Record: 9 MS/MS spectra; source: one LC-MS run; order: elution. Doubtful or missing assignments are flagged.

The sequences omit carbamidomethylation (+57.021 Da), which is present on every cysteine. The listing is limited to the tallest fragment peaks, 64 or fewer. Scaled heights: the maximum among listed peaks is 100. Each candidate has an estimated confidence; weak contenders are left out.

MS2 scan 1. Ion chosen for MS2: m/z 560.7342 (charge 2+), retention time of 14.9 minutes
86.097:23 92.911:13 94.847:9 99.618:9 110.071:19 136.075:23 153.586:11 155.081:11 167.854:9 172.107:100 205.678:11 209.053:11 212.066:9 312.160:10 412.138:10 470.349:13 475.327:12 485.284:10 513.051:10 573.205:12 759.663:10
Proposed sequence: no confident match
Measured neutral mass: 1119.454 Da

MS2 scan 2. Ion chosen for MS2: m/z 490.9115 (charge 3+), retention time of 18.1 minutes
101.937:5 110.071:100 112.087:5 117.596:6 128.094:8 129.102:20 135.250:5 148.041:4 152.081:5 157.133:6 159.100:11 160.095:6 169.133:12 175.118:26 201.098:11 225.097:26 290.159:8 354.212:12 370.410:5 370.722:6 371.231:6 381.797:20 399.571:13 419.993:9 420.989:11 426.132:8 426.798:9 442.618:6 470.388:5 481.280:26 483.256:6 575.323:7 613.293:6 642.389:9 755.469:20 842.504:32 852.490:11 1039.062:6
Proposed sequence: no confident match
Measured neutral mass: 1469.713 Da

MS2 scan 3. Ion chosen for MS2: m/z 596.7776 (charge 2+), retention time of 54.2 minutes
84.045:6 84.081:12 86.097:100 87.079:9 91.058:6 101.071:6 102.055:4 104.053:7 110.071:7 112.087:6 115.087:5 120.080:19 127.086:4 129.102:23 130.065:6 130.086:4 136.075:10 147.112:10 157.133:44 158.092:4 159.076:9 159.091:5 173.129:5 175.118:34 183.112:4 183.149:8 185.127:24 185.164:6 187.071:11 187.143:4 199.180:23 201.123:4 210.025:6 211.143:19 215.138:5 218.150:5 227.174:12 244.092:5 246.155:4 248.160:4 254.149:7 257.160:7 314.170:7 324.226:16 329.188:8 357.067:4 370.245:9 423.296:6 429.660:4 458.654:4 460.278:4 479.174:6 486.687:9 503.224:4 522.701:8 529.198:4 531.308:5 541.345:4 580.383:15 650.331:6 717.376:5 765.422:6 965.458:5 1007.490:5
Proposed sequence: none found
Measured neutral mass: 1191.541 Da

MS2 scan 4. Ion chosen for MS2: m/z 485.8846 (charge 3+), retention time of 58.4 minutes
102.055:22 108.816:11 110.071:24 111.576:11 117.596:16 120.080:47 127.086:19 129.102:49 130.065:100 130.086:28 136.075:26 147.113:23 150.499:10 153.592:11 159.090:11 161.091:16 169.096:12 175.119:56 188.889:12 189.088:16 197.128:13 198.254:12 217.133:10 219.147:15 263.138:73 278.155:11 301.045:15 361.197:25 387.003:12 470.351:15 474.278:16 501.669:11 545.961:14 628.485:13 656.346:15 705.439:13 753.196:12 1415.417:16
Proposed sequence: no peptide assigned
Measured neutral mass: 1454.632 Da

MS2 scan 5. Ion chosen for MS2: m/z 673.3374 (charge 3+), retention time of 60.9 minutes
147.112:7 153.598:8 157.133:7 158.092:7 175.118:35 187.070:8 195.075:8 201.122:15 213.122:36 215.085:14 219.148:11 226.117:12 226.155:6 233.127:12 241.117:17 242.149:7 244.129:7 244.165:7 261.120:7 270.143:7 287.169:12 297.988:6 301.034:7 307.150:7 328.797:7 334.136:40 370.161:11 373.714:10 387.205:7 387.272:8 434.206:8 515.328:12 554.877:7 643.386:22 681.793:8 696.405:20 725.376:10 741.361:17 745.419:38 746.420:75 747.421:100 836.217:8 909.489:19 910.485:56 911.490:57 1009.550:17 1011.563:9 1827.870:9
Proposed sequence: no reliable match
Measured neutral mass: 2016.990 Da

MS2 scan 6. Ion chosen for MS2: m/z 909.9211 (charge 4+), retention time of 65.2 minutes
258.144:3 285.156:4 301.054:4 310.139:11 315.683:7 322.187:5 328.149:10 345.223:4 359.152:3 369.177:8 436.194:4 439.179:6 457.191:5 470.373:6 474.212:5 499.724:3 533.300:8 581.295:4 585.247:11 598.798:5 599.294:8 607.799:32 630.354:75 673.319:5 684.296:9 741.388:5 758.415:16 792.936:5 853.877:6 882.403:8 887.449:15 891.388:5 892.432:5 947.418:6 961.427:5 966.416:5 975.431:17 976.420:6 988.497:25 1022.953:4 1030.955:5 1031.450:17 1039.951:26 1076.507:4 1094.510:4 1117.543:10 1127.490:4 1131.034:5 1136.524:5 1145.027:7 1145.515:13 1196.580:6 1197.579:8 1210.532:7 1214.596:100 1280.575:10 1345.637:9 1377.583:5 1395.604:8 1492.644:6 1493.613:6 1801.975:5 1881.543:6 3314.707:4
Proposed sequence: unassigned
Measured neutral mass: 3635.655 Da

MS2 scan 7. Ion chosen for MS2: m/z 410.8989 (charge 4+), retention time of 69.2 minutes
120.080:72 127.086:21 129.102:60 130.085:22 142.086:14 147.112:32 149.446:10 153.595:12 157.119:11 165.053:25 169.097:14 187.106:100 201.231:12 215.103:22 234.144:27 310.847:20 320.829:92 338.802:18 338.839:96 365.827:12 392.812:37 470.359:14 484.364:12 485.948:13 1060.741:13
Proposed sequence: not identified
Measured neutral mass: 1639.566 Da

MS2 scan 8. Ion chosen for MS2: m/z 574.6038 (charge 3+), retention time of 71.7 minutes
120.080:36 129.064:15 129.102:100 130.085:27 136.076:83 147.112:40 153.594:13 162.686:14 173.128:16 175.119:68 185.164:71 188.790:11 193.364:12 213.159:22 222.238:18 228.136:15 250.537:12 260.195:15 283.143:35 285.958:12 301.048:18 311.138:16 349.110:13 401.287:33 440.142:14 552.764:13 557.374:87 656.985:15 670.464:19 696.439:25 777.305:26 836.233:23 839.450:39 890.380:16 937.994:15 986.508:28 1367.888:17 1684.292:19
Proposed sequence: no confident match
Measured neutral mass: 1720.790 Da

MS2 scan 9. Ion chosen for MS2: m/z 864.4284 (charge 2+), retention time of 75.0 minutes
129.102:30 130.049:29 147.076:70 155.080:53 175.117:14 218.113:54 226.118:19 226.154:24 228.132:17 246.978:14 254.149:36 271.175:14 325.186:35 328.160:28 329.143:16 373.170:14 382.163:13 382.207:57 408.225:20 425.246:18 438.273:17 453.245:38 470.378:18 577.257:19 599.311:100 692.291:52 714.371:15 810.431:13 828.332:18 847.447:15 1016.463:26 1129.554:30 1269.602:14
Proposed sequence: unknown
Measured neutral mass: 1726.842 Da

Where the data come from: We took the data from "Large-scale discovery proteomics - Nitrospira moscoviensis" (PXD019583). The origin of the sample is Nitrospira moscoviensis. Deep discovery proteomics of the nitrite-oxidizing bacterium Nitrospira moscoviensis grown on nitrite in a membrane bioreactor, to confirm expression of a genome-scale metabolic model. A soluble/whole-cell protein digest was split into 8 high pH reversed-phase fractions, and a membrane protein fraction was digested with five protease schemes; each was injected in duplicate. Experimental condition: run type: fraction series; strain: M-1; genome: NZ_CP011801.1; material: cells; medium: NOB mineral salts medium with nitrite; setting: membrane bioreactor, steady state; extract: soluble protein fraction, high pH reversed-phase fractionated; fraction: high pH fraction 4. Protein cleavage by trypsin. The data come from Q Exactive.